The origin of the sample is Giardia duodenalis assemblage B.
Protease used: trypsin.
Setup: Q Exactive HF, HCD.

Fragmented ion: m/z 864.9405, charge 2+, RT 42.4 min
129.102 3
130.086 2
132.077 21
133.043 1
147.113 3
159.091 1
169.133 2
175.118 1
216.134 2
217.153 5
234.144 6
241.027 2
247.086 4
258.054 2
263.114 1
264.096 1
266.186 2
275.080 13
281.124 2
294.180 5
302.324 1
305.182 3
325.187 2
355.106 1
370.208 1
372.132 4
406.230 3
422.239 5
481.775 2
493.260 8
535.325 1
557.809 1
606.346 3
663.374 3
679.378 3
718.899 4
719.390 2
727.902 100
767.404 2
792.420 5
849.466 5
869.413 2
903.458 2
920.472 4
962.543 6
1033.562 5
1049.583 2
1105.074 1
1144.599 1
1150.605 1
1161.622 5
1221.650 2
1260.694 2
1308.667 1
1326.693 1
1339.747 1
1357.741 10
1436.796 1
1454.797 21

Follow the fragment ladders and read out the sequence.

A precursor at m/z 864.9405 with charge 2+ means a neutral mass of 1727.866 Da.

y ladder from the C-terminus, baseline water + proton = 19.018:
y1 147.113: +128.095 = K
y2 234.144: +87.031 = S
y3 305.182: +71.038 = A
y4 406.230: +101.048 = T
y5 493.260: +87.030 = S
y6 606.346: +113.086 = L/I
y7 792.420: +186.074 = W
y8 920.472: +128.052 = Q
y9 1033.562: +113.090 = L/I
y10 1161.622: +128.060 = Q
y11 1260.694: +99.072 = V
y12 1357.741: +97.047 = P
y13 1454.797: +97.056 = P
Whole peptide (MH+) minus the last y ion: 274.08 = perhaps C(+57.02) + N (order unknown)

The b ladder begins at 1.007 (a proton) and is read from the N-terminus:
b2 275.080: +274.073 = perhaps C(+57.02) + N (order unknown)
b3 372.132: +97.052 = P

The steps fix (274.073 Da)PPVQLQWLSTASK, where a mass stands for residues that they leave open. Mass does not tell L from I, so L stands for either.

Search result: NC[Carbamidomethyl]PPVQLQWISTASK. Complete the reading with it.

NC[Carbamidomethyl] accounts for the 274.073 gap (calc. 274.074).
Its calculated mass is 1727.866 Da, and the precursor gives 1727.866.

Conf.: near certain, 99%
Labelled peaks:
  129.102 y1-H2O
  130.086 y1-NH3
  133.043 imm(C(cam))
  147.113 y1
  159.091 imm(W)
  216.134 y2-H2O
  234.144 y2
  247.086 a2
  258.054 b2-NH3
  275.080 b2
  294.180 internal PPV
  305.182 y3
  325.187 internal PVQ
  355.106 b3-NH3
  370.208 internal QLQ
  372.132 b3
  406.230 y4
  422.239 internal PPVQ
  493.260 y5
  535.325 internal PPVQL
  606.346 y6
  679.378 y12++
  718.899 y13-H2O++
  719.390 y13-NH3++
  727.902 y13++
  792.420 y7
  903.458 y8-NH3
  920.472 y8
  1033.562 y9
  1144.599 y10-NH3
  1161.622 y10
  1260.694 y11
  1339.747 y12-H2O
  1357.741 y12
  1436.796 y13-H2O
  1454.797 y13